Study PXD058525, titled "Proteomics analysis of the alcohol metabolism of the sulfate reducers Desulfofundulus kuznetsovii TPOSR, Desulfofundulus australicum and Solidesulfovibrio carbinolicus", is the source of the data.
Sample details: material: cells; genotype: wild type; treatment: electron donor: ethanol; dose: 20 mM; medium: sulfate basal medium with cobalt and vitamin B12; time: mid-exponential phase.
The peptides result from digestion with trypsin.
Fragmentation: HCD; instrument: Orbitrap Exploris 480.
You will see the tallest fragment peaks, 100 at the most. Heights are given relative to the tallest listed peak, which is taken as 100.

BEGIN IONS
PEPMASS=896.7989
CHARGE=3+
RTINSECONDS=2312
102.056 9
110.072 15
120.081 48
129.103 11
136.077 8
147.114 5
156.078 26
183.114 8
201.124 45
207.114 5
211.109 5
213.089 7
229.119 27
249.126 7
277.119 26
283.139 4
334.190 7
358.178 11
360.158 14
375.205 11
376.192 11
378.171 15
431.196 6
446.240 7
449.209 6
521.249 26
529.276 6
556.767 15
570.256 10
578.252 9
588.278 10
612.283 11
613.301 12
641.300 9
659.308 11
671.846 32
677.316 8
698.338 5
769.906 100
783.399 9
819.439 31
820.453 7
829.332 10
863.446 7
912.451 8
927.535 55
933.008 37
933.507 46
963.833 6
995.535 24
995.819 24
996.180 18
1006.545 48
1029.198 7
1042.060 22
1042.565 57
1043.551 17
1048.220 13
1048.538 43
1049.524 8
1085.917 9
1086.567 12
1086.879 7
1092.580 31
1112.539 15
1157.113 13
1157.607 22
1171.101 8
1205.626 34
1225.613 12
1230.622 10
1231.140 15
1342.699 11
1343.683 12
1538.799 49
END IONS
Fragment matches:
y14^2 769.91
y10 1042.57
y9 927.54
y14 1538.80
y19^2 1006.55
imm(F) 120.08
y18^2 M+1 933.51
a2 201.12
y18^2 933.01
y11 1205.63
y12^2 671.85
y15^2 819.44
y21^2 1092.58
b2 229.12
internal-FE 277.12
y20^2 1042.06
y22^2 M+1 1157.61
imm(H) 110.07
internal-FET 378.17
internal-FET-H2O 360.16
y22^2 1157.11
y12 1342.70
internal-PVHYD 612.28
b3 376.19
internal-FAGV 375.21
b3-H2O 358.18
b6-H2O 659.31
y23^2 1230.62
b5-H2O 588.28
a1 102.06
b6 677.32
imm(Y) 136.08
internal-FE-CO 249.13
internal-DP 213.09
internal-PVH 334.19
internal-FETA 449.21
b2-H2O 211.11
Peptide: EVFETAFAGVVPVHYDPTLAEAVAR, firm
Mods: none
Theoretical neutral mass: 2687.3595 Da
Precursor mass error: +5.7 ppm
Cleavages seen: 12 of 24
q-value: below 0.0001
From protein: UDP-N-acetylmuramoylalanine--D-glutamate ligase (murD, A0A4P6HJN9)
Residues: 366-390
Observed mass: 2687.375 Da
Residues whose order the peaks leave open: E1-V2, A8-V10, P12-V13, P17-R25